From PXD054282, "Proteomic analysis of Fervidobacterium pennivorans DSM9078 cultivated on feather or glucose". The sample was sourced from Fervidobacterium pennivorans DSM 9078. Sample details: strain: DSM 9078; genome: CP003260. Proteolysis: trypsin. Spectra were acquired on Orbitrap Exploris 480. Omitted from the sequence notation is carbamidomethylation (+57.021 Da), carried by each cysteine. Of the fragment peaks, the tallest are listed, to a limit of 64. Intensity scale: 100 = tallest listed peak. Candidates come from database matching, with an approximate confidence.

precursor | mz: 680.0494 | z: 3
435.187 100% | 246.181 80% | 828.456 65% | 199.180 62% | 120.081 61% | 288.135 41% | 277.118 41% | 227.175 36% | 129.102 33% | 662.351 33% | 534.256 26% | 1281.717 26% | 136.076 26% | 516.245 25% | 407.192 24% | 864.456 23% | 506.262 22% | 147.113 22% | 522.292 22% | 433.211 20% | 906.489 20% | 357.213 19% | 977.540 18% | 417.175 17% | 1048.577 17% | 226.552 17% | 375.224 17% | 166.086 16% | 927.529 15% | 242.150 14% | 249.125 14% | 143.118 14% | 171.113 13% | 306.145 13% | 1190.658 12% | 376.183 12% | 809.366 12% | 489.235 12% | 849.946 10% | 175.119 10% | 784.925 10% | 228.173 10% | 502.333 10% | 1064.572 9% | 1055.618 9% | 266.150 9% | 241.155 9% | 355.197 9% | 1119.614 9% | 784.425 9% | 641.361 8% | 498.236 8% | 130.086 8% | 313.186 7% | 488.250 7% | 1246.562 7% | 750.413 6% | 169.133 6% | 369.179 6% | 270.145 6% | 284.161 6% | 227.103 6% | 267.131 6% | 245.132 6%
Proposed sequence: IILMTANPEKVPNDLLTR (very high, 99%)
Calculated mass: 2037.1292 Da
Intensity explained: 25%
Cleavages seen: 9 of 17
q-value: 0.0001
Protein: Domain HDIG-containing protein (Ferpe_1379, H9UD61)
Location: 86-103
Species: Fervidobacterium pennivorans
Marked peaks: 175.119 -> y1; 199.180 -> a2; 227.175 -> b2; 355.197 -> PEK internal; 357.213 -> EKV internal; 502.333 -> y4; 641.361 -> y11++; 784.425 -> y14++; 784.925 -> y14++ isotope; 828.456 -> y7; 849.946 -> y15++; 906.489 -> y16++; 927.529 -> y8; 1055.618 -> y9; 1281.717 -> y11
Looks chimeric with: AVAAAINYDALIR, 2+, precursor 680.88. Ions: 171.113 -> b2; 242.150 -> b3; 313.186 -> b4; 750.413 -> y6; 864.456 -> y7; 977.540 -> y8; 1048.577 -> y9; 1119.614 -> y10; 1190.658 -> y11